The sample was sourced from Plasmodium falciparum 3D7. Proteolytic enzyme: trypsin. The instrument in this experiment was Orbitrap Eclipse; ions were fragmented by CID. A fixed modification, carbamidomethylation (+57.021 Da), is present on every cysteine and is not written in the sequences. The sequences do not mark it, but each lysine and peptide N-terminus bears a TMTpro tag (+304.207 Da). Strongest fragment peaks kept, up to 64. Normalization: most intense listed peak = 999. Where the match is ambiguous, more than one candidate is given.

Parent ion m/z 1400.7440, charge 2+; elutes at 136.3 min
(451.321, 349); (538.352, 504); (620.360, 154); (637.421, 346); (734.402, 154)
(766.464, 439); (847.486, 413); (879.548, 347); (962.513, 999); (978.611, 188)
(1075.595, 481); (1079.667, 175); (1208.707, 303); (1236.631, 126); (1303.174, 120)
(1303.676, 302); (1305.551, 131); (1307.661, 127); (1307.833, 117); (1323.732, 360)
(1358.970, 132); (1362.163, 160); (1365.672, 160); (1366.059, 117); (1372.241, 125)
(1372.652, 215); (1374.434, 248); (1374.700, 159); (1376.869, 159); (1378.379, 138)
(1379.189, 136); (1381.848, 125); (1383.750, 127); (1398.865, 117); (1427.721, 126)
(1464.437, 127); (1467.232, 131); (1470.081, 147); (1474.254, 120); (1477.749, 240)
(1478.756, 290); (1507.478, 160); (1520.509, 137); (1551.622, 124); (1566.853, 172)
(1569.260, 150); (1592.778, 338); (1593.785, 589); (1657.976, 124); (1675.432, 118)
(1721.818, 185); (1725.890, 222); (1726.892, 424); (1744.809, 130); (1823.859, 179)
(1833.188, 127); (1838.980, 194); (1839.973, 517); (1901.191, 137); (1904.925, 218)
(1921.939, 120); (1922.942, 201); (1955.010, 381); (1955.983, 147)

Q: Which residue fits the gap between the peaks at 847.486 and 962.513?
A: Measured gap 115.027 versus residue mass 115.027: a match to aspartate (D).

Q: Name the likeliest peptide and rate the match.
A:
* SVENIDICEIDETVIEVSK, 99%

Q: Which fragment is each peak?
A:
b6 962.513
b11 13C 1593.785
y2 538.352
b7 1075.595
y4 766.464
y12 13C 1726.892
b5 847.486
y9 1323.732
y1 451.321
y5 879.548
y3 637.421
b11 1592.778
y8 1208.707
b10 13C 1478.756
b10 1477.749
y12 1725.890
b14-17 1904.925
b14 13C 1922.942
y13 1838.980
y6 978.611
b12 1721.818
y7 1079.667
b4 734.402
b3 620.360
b14 1921.939